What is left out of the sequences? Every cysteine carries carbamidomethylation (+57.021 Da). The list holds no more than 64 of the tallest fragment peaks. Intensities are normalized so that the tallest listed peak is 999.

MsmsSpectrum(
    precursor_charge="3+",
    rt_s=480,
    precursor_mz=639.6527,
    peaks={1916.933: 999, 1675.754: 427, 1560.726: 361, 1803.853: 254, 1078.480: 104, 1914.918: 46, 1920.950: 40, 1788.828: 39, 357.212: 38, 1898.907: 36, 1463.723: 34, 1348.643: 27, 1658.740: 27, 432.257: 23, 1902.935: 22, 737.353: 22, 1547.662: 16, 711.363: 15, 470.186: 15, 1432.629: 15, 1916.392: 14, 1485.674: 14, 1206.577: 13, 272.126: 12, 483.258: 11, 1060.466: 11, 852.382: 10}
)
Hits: unidentified

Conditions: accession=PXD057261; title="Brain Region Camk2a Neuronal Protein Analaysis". In terms of species, the sample is from Mus musculus. Conditions of this sample: extract: BONCAT-labelled protein enrichment (DBCO beads). Proteolysis was carried out with trypsin. Instrument for these spectra: timsTOF Pro.